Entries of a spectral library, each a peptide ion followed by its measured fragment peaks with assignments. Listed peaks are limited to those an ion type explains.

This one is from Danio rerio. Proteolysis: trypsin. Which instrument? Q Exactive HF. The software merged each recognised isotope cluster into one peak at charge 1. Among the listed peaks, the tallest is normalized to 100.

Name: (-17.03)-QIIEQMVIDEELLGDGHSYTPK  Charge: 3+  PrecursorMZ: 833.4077
197.13	6	a2
203.12	5	internal-MV-CO
215.14	12	internal-IE-CO
231.12	7	internal-MV
240.10	20	internal-EQ-H2O
243.13	30	internal-IE
244.17	28	y2
258.11	19	internal-EQ
260.11	6	internal-QM
310.21	10	a3
338.21	27	b3
345.21	11	y3
371.19	16	internal-IEQ
374.12	11	internal-DEE
467.25	16	b4
487.20	21	internal-IDEE
595.31	32	b5
726.35	18	b6
789.39	24	y7
961.44	100	y9
1074.52	57	y10
1187.61	21	y11
1445.70	10	y13
1560.72	15	y14
1673.80	42	y15
1772.87	20	y16
1903.91	19	b17
2014.95	15	y18-NH3
Confidence: 99%

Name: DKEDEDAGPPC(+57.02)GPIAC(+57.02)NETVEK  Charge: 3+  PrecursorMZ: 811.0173
226.12	5	b2-H2O
258.15	8	y2-H2O
276.16	8	y2
476.27	8	y4
605.31	9	y5
719.36	16	y6
803.31	19	b7
842.32	16	b8-H2O
860.32	59	b8
879.39	43	y7
950.43	100	y8
1063.50	13	y9
1160.56	18	y10
1161.56	25	y10 isotope
1214.46	11	b11
1217.58	51	y11
1271.49	20	b12
1474.67	24	y13
Confidence: 99%